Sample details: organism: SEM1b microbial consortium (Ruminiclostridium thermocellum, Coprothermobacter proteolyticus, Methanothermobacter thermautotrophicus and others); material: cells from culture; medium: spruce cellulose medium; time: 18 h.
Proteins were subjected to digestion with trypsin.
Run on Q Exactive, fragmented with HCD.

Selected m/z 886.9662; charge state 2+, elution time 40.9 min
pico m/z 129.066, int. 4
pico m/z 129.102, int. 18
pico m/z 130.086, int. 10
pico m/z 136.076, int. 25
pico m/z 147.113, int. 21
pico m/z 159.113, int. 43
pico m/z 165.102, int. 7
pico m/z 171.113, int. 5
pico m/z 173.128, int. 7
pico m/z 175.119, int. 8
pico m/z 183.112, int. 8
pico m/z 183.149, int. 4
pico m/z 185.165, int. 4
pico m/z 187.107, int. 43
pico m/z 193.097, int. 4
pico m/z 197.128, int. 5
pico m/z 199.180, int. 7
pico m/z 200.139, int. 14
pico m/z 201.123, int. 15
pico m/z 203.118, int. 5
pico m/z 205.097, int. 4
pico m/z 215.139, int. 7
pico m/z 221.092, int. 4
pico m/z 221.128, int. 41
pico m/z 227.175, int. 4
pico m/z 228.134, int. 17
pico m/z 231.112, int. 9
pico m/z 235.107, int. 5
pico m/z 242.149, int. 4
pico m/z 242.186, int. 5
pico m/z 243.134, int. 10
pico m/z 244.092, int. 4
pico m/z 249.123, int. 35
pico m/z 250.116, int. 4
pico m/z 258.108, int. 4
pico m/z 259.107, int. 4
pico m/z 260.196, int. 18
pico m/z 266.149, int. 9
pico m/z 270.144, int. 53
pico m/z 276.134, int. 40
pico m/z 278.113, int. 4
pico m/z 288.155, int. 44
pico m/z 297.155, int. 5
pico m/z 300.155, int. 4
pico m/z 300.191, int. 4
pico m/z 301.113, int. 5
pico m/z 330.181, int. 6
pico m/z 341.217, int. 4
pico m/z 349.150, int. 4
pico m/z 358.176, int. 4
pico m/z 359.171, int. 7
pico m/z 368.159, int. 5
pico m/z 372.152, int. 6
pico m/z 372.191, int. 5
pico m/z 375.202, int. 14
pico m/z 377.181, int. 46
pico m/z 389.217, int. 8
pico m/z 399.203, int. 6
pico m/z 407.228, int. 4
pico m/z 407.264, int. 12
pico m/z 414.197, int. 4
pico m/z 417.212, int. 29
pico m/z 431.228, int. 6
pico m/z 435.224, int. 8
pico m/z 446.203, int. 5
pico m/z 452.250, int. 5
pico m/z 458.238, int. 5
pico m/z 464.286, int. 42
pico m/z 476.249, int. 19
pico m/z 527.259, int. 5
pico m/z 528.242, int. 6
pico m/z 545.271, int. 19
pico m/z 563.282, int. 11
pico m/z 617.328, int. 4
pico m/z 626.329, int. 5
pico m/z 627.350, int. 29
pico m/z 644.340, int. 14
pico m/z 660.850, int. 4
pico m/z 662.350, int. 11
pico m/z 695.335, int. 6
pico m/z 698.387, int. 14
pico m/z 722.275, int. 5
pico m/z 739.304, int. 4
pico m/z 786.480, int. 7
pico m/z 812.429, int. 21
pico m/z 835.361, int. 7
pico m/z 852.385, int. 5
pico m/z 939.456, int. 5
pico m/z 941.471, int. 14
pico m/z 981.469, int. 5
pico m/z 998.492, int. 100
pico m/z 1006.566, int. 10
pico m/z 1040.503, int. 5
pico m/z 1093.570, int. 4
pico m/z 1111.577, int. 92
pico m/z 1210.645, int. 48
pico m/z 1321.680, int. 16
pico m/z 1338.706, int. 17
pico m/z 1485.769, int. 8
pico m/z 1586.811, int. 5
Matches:
1. SVTFQVIGENAYGFLK (confident, 99%)
Modified residues: none | Elemental formula: C83H125N19O24 | Monoisotopic mass: 1771.9145 Da | Mass error: +1.9 ppm | Cleavages seen: 14 of 15 | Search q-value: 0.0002 | Source protein: Peptide chain release factor 2 (prfB, A3DCC4) | Protein positions: 160-175 | Protein's organism: Acetivibrio thermocellus | Order not fixed by the main ion series: S1-V2
Assigned peaks: {"y(1)-H2O": 129.10, "y(1)-NH3": 130.09, "imm. Y": 136.08, "y(1)": 147.11, "a(2)": 159.11, "internal IG": 171.11, "internal VT-CO": 173.13, "internal VT-H2O": 183.11, "b(2)": 187.11, "internal YG-CO": 193.10, "internal QV-CO": 200.14, "internal VT": 201.12, "internal GF": 205.10, "internal YG": 221.09, "internal TF-CO": 221.13, "internal QV": 228.13, "internal TF-H2O": 231.11, "internal AY": 235.11, "y(2)-H2O": 242.19, "internal EN": 244.09, "internal TF": 249.12, "y(2)": 260.20, "b(3)-H2O": 270.14, "internal FQ": 276.13, "b(3)": 288.16, "internal IGE": 300.16, "internal GEN": 301.11, "internal QVI": 341.22, "internal NAY": 349.15, "internal TFQ-H2O": 359.17, "internal YGF": 368.16, "internal GENA": 372.15, "internal FQV": 375.20, "internal TFQ": 377.18, "a(4)": 407.23, "y(3)": 407.26, "internal IGEN": 414.20, "b(4)-H2O": 417.21, "b(4)": 435.22, "y(4)": 464.29, "internal VTFQ": 476.25, "b(5)-H2O": 545.27, "b(5)": 563.28, "y(5)": 627.35, "b(6)-H2O": 644.34, "y(12)-H2O²⁺": 660.85, "b(6)": 662.35, "y(6)": 698.39, "y(7)": 812.43, "y(8)": 941.47, "y(9)-NH3": 981.47, "y(9)": 998.49, "y(10)-H2O": 1093.57, "y(10)": 1111.58, "y(11)": 1210.65, "y(12)-NH3": 1321.68, "y(12)": 1338.71, "y(13)": 1485.77, "y(14)": 1586.81}